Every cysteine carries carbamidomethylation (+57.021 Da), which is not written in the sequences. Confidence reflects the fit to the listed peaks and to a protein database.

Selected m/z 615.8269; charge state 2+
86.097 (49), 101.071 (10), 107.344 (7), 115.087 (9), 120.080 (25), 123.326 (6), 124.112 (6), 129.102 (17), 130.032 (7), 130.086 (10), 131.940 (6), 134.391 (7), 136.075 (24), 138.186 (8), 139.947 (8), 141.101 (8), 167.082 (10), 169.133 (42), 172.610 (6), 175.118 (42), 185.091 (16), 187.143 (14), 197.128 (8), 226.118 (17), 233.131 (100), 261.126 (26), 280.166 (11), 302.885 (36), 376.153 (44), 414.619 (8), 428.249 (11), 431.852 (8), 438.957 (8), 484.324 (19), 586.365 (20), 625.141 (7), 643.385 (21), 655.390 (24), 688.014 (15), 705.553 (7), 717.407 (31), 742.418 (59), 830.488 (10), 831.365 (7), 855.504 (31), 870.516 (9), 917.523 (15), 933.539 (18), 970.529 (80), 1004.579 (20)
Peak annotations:
175.12	y1 +R
484.32	y4 +PVL
655.39	y6 +GN
742.42	y7 +S
855.50	y8 +L
970.53	y9 +D
261.13	b2 +M[+15.9949]I
376.15	b3 +D
197.13	b2-CH4SO
233.13	a2
86.10	L/I immonium
Top candidate: M[+15.9949]IDLSGNPVLR (almost certain, 99%)
Modifications: oxidation on M1; Formula: C52H91N15O17S; Precursor mass error: -3.7 ppm; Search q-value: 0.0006; From protein: CDP-diacylglycerol--inositol 3-phosphatidyltransferase (Cdipt, Q8VDP6); Observed mass: 1229.639 Da

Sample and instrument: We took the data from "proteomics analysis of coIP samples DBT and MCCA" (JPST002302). In terms of species, the sample is from Mus musculus. Digested with trypsin. Acquisition details: instrument Q Exactive, fragmentation HCD.